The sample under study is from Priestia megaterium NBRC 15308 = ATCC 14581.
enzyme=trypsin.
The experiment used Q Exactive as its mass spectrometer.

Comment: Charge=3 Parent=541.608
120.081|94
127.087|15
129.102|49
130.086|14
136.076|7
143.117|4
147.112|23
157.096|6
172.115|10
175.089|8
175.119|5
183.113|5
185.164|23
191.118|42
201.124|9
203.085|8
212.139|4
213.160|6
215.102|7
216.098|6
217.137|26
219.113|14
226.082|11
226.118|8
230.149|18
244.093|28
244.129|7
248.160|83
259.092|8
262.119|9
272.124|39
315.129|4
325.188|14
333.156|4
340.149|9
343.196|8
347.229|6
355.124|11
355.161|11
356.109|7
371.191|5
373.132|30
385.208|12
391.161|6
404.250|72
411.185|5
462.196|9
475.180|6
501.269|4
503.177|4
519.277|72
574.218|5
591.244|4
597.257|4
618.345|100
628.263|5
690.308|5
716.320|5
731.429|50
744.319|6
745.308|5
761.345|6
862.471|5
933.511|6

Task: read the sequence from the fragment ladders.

The neutral mass of the precursor (m/z 541.608, 3+) is 1621.802 Da.

y series from the C-terminal end, starting value H2O + H+ (19.018):
y1 147.112: +128.094 = K
y2 248.160: +101.048 = T
y3 347.229: +99.069 = V
y4 404.250: +57.021 = G
y5 519.277: +115.027 = D
y6 618.345: +99.068 = V
y7 731.429: +113.084 = L/I
y8 862.471: +131.042 = M
y9 933.511: +71.040 = A
The gap from the last y ion to the whole peptide (MH+) is 689.30, which corresponds to an unassigned stretch

From the N-terminus, the b series, with one proton (1.007) as its origin:
b2 219.113: +218.106 = a gap consistent with A + F
b3 333.156: +114.043 = N
b4 462.196: +129.040 = E
b5 591.244: +129.048 = E
b6 690.308: +99.064 = V
b7 761.345: +71.037 = A

These steps get as far as (218.106 Da)NEEVAMLVDGVTK, leaving the gaps open. L stands for leucine or isoleucine, which have the same mass.

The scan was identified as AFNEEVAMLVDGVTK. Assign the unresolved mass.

AF weighs 218.106, for the gap of 218.106.
Total: 1621.802 Da calculated, 1621.802 Da from the precursor.

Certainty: 0.99
Fragment annotation:
y1 +K: 147.112
y2 +T: 248.160
y3 +V: 347.229
y4 +G: 404.250
y5 +D: 519.277
y6 +V: 618.345
y7 +L: 731.429
y8 +M: 862.471
y9 +A: 933.511
b2 +AF: 219.113
b3 +N: 333.156
b4 +E: 462.196
b5 +E: 591.244
b6 +V: 690.308
b7 +A: 761.345
y1-H2O: 129.102
y1-NH3: 130.086
y2-H2O: 230.149
y5-H2O: 501.269
b5-NH3: 574.218
b7-NH3: 744.319
a2: 191.118
int. GV: 157.096
int. AM-CO: 175.089
int. VT-H2O: 183.113
int. LV-CO: 185.164
int. VT: 201.124
int. AM: 203.085
int. LV: 213.160
int. VD: 215.102
int. NE-CO: 216.098
int. NE-H2O: 226.082
int. NE: 244.093
int. EE: 259.092
int. FN: 262.119
int. VDG: 272.124
int. NEE-H2O: 355.124
int. VDGV: 371.191
int. NEE: 373.132
int. LVDG: 385.208
int. FNE: 391.161
imm F: 120.081